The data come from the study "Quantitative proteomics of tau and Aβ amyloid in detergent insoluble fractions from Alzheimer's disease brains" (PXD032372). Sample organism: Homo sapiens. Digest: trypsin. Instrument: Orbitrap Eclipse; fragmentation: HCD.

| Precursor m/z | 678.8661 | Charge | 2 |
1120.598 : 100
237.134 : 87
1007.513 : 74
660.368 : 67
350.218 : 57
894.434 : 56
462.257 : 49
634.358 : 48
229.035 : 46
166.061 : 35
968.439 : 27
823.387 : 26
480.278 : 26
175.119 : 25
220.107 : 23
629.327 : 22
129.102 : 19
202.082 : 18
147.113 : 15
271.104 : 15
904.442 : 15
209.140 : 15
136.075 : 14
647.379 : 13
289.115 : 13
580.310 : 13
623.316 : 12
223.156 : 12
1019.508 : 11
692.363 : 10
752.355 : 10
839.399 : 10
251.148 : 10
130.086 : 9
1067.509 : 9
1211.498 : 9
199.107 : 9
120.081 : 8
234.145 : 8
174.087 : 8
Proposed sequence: VHLLAAEGLYDR
ID confidence: 0.99
Lower-ranked matches: nothing close
PTMs: none
Molecular formula: C61H97N17O18
Calculated mass: 1355.7197 Da
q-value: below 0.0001
Source protein: C2 calcium-dependent domain-containing protein 4C (C2CD4C, Q8TF44)
Peak annotations:
175.119 → y1
623.316 → y5
752.355 → y6
823.387 → y7
894.434 → y8
1007.513 → y9
1120.598 → y10
629.327 → y11^2
237.134 → b2
350.218 → b3
209.140 → a2
223.156 → HL-CO internal
251.148 → HL internal
136.075 → immonium Y